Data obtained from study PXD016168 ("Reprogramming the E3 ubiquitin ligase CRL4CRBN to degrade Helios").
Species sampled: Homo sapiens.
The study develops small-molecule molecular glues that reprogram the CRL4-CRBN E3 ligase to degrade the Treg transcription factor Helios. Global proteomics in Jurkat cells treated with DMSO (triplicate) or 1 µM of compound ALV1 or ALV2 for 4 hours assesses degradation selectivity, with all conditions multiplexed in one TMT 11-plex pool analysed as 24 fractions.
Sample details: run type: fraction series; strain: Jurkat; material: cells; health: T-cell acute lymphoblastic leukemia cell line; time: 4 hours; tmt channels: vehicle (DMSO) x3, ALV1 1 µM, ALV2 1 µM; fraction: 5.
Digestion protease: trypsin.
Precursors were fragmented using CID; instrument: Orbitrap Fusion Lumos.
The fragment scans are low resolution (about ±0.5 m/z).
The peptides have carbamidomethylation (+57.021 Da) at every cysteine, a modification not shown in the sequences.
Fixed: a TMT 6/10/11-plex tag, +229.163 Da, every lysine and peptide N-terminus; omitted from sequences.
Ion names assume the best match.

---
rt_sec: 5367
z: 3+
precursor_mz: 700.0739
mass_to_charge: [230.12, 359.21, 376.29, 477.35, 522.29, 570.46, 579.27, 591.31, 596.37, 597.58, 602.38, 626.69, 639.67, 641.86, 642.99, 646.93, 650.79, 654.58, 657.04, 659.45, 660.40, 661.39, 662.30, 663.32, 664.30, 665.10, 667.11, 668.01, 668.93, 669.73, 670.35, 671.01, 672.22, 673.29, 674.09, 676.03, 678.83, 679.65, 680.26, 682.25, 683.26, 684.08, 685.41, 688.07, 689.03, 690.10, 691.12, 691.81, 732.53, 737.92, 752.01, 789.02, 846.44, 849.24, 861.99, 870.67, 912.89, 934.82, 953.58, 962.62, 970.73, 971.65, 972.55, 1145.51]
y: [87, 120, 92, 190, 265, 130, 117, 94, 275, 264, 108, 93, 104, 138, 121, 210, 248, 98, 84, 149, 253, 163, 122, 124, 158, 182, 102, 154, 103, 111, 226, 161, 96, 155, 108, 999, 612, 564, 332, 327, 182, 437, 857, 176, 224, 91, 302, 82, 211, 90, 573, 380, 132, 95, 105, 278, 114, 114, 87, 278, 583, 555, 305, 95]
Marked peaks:
  596.37 y5+
  953.58 y6+ +K
  477.35 y6++
  570.46 y8++ +GE
  684.08 y10++ +NI
  789.02 y12++ +PL
  870.67 y13++ +Y
  359.21 b1+ +E
  522.29 b2+ +Y
  732.53 b4+ +PL
  846.44 b5+ +N
  1145.51 b8+ +IGE
  752.01 b9++ +K
  849.24 b11++ +PP
  912.89 b12++ +Q
  962.62 b13++ +V
  591.31 a3+
Best hit: EYPLNIGEKPPQVR
Assignment confidence: very high
Mods: only the fixed ones
Elemental formula: C90[13C]8H158N22[15N]2O26
Calculated monoisotopic mass: 2097.1988 Da
Precursor error: +0.5 ppm
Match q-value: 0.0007
Order not shown by the fragments: P3-L4, G7-E8